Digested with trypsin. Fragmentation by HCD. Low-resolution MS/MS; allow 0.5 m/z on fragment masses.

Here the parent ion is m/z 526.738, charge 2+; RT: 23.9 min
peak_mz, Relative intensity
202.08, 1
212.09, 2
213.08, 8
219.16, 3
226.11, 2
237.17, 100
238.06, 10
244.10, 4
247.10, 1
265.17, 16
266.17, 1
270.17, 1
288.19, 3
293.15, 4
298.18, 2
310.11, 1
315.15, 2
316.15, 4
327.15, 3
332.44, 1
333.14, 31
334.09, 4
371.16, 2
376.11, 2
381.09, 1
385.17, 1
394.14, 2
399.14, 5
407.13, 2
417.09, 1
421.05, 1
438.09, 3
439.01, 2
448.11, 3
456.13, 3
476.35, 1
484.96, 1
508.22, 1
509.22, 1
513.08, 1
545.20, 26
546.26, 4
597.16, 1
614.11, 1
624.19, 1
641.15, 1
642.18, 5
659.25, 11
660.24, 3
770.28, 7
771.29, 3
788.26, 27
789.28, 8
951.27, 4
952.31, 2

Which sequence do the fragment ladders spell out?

Converting the precursor at m/z 526.738 (2+) to neutral mass gives 1051.461 Da.

y ladder, starting at 19.018 for water plus a proton, read from the C-terminus:
y2 333.14: +314.12 = perhaps K/Q + W (order unknown)
y3 448.11: +114.97 = D
y4 545.20: +97.09 = P
y5 659.25: +114.05 = N
y6 788.26: +129.01 = E
y7 951.27: +163.01 = Y
Subtracting the last y ion from MH+: 101.20 = T

b ions in order from the N-terminus, measured from a proton (1.007):
b2 265.17: +264.16 = perhaps T + Y (order unknown)
b3 394.14: +128.97 = E

Result: TYENPD(314.12 Da), incomplete where a mass is shown.

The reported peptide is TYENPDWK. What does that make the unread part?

WK accounts for the 314.12 gap (calc. 314.174).
The peptide's calculated mass is 1051.461 Da.

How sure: secure, 99%
Peaks accounted for:
| m/z | ion |
|---|---|
| 237.17 | a2 |
| 265.17 | b2 |
| 315.15 | y2-18 |
| 316.15 | y2-17 |
| 333.14 | y2 |
| 376.11 | b3-18 |
| 394.14 | b3 |
| 448.11 | y3 |
| 545.20 | y4 |
| 546.26 | y4 isotope |
| 642.18 | y5-17 |
| 659.25 | y5 |
| 660.24 | y5 isotope |
| 770.28 | y6-18 |
| 788.26 | y6 |
| 789.28 | y6 isotope |
| 951.27 | y7 |
| 952.31 | y7 isotope |